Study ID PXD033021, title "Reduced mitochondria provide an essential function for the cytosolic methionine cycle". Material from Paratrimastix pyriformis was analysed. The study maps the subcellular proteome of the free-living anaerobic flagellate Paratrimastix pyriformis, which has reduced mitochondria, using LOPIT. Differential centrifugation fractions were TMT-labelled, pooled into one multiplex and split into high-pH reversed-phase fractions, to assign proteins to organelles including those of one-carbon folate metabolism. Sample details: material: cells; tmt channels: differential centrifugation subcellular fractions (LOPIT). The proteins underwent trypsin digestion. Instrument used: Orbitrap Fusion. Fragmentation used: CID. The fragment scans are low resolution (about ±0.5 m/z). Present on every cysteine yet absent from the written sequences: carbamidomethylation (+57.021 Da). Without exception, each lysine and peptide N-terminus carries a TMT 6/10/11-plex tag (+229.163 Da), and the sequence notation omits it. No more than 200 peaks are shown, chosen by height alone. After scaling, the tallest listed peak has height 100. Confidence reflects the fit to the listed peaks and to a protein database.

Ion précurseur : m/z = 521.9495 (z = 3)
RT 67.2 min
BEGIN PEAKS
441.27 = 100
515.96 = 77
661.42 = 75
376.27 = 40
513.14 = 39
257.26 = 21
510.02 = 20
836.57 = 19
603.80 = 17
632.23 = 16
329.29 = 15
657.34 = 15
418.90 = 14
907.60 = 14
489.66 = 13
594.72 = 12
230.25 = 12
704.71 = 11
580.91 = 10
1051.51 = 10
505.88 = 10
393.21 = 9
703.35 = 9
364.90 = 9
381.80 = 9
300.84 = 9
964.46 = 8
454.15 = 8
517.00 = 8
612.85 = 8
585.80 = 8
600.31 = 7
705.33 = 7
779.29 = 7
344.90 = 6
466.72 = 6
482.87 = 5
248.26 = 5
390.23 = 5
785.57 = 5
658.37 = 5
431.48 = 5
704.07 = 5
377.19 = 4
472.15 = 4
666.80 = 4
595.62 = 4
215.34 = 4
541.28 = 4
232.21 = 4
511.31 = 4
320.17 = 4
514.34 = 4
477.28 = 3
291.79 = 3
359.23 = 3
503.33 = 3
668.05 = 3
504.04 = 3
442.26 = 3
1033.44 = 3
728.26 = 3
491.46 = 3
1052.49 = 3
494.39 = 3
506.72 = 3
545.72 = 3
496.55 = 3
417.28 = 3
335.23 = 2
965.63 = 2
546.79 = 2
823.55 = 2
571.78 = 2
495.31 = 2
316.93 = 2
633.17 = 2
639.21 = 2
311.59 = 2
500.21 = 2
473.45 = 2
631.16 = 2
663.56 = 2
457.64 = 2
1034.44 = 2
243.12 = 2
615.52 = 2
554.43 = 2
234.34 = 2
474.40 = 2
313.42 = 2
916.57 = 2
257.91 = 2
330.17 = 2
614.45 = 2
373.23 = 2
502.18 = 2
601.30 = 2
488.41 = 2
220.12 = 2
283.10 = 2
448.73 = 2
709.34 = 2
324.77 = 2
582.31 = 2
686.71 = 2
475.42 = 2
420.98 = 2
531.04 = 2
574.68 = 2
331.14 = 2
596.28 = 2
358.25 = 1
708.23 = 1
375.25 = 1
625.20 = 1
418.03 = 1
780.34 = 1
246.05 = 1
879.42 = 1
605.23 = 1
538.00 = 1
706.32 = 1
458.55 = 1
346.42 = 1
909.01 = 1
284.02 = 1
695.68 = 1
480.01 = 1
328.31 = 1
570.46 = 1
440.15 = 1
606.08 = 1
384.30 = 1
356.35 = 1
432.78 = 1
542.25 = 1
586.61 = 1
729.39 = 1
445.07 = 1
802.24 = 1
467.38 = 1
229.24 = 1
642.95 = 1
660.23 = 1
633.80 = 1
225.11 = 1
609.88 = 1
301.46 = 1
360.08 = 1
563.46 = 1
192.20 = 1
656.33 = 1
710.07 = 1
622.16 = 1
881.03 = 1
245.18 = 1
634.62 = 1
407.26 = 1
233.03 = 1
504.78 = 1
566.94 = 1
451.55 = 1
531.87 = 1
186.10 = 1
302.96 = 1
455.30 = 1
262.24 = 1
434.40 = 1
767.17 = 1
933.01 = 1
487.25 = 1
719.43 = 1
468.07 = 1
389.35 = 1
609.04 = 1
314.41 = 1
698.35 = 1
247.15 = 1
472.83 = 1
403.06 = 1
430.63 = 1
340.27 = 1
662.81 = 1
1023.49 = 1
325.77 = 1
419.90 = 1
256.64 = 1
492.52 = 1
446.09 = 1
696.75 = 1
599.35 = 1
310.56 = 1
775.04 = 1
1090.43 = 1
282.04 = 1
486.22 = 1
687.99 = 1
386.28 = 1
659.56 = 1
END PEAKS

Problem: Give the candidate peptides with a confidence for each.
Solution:
* ELCFGAGSHK [near certain]

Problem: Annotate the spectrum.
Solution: 257.26 y2++, 300.84 y3++, 329.29 y4++, 364.90 y5++, 376.27 y1+, 377.19 y1+ 13C, 393.21 y6++, 418.90 b5++, 454.15 b6++ or b2-H2O+, 466.72 y7++, 472.15 b2+, 513.14 y2+, 514.34 y2+ 13C, 515.96 p-H2O+++, 600.31 y3+, 601.30 y3+ 13C, 603.80 y9++, 632.23 b3+, 633.17 b3+ 13C, 657.34 y4+, 658.37 y4+ 13C, 779.29 b4+, 780.34 b4+ 13C, 785.57 y6+, 836.57 b5+, 907.60 b6+, 964.46 b7+, 965.63 b7+ 13C, 1051.51 b8+, 1052.49 b8+ 13C

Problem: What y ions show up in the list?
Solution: y1, y2, y3, y4, y5, y6, y7 and y9.

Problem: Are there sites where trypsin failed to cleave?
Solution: Zero.

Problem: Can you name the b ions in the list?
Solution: b2, b3, b4, b5, b6, b7 and b8.